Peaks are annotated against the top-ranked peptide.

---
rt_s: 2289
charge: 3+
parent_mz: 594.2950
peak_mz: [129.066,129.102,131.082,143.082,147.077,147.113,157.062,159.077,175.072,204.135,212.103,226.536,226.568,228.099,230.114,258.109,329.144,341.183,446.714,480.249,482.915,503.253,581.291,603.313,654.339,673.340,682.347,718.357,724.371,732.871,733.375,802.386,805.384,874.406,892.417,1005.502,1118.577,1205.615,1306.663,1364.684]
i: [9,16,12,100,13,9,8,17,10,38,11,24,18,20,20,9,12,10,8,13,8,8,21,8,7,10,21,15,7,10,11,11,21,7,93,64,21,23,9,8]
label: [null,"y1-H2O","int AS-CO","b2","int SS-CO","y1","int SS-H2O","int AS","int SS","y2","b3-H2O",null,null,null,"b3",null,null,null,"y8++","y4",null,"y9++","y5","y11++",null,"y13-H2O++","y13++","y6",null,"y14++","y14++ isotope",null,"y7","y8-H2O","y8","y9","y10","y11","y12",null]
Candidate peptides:
  AASSTGTSLISSHTFEGK | secure
Modifications: none | Calculated mass: 1779.8639 Da | Precursor mass error: -0.4 ppm | Bond coverage: 15 of 17 | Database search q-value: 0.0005 | Source protein: Uncharacterized protein (FOMPIDRAFT_1023367, S8EDJ6) | Precursor neutral mass: 1779.863 Da | Peptide ends: one end was not made by the enzyme | Stretches of unproven order: F15-E16

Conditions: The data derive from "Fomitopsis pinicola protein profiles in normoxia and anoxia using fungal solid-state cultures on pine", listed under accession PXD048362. Sample source (organism): Fomitopsis pinicola. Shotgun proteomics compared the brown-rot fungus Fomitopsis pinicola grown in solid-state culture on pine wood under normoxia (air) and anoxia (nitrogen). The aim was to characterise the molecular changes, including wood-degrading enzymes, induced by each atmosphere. Digestion protease: trypsin. Instrument of acquisition: Orbitrap Exploris 480.